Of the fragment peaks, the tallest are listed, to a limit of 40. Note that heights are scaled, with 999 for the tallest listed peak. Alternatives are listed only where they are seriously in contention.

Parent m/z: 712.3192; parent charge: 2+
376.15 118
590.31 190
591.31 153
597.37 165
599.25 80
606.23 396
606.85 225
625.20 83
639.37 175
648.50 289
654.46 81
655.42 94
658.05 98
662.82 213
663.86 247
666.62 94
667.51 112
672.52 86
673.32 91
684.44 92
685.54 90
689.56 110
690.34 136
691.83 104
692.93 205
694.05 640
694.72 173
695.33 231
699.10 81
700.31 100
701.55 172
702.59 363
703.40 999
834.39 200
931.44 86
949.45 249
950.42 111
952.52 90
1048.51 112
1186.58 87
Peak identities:
mz,ion
591.31,y4+
834.39,y6+
949.45,y7+
1048.51,y8+
606.23,y9++
663.86,y10++
376.15,b3+
590.31,b5+
931.44,y7-H2O+
703.40,parent-H2O++
950.42,y7+ isotope
Top candidate: PDYVDDKFC[Carbamidomethyl]HK (prob. 99%)
PTMs: carbamidomethylation on C9; Theoretical neutral mass: 1422.6238 Da; Backbone bonds with an ion: 6 of 10; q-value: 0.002; Source protein: Uncharacterized protein (CHLRE_10g421300v5, A0A2K3D970); Location: 46-56; Observed mass: 1422.624 Da; Termini: one end was not made by the enzyme; Order not shown by the fragments: D6-K7, F8-K11

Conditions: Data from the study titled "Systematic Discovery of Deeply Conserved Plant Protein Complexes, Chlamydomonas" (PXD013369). Taxonomy: Chlamydomonas reinhardtii. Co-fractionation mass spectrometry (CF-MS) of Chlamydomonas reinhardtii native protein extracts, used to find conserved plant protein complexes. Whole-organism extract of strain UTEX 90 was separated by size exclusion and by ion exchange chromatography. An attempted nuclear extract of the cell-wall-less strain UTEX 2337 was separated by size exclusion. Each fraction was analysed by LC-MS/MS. Native lysis (liquid N2 grinding, freeze-thaw, NP40 buffer, sonication) or CelLytic PN nuclear extraction; SEC (BioSep-SEC-s4000) or mixed-bed ion exchange (PolyWAX-PolyWAX-PolyCAT); trypsin digestion (SP3 or in solution); C18 desalting; 75 min topspeed CID LC-MS/MS on Orbitrap Fusion or Fusion Lumos. Conditions of this sample: run type: fraction series; material: whole cells; fraction: 50. The digestion used trypsin. For these spectra the fragmentation method was CID. Expect fragment mass errors of up to 0.5 m/z.